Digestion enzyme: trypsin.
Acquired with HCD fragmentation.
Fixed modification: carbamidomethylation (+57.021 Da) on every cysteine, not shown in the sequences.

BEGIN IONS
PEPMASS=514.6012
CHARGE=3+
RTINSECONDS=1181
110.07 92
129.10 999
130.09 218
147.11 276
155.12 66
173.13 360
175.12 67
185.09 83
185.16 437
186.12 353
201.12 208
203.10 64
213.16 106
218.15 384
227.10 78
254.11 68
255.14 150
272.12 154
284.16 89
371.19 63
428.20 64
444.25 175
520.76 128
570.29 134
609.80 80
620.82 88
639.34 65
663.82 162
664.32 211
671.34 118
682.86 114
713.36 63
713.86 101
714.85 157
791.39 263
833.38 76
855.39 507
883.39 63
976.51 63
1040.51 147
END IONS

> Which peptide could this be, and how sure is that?
ISTTVGKPYM(ox)ETAK
Estimated confidence: 0.99

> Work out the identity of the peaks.
m/z 129.10: y(1)-H2O
m/z 130.09: y(1)-NH3
m/z 147.11: y(1)
m/z 173.13: a(2)
m/z 185.09: int(TT-H2O)
m/z 186.12: int(GK)
m/z 201.12: b(2)
m/z 203.10: int(TT)
m/z 218.15: y(2)
m/z 284.16: b(3)-H2O
m/z 428.20: y(7)++
m/z 520.76: y(9)++
m/z 570.29: y(10)++
m/z 620.82: y(11)++
m/z 639.34: y(12)-CH4SO++
m/z 671.34: y(12)++
m/z 682.86: y(13)-CH4SO++
m/z 714.85: y(13)++
m/z 791.39: y(7)-CH4SO
m/z 855.39: y(7)
m/z 976.51: y(9)-CH4SO
m/z 1040.51: y(9)

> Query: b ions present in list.
b2.